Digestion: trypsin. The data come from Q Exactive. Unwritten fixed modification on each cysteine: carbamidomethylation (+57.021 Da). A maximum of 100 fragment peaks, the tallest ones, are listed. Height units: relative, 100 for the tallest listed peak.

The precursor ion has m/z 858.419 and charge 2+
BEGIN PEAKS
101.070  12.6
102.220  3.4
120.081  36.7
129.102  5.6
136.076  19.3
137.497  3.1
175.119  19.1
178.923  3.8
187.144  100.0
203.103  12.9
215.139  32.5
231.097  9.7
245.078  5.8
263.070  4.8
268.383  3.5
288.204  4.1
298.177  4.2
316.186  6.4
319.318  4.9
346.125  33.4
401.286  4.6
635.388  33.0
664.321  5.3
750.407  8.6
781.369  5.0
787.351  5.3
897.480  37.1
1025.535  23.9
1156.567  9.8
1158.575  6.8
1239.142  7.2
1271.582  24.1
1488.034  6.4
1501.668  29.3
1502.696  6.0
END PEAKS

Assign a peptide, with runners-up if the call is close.
  TITEDMQFDSFILR	0.99

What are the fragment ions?
187.144 -> a2 | 897.480 -> y7 | 120.081 -> Imm-F | 346.125 -> TED internal | 635.388 -> y5 | 215.139 -> b2 | 1025.535 -> y8 | 175.119 -> y1 | 203.103 -> TE-CO internal | 101.070 -> Imm-Q | 1156.567 -> y9 | 231.097 -> TE internal | 750.407 -> y6 | 316.186 -> b3 | 245.078 -> ED internal | 401.286 -> y3 | 298.177 -> b3-H2O | 288.204 -> y2

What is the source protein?
DUF4912 domain-containing protein (TPE_1104, S5ZTY4, Treponema pedis), residues 112 to 125.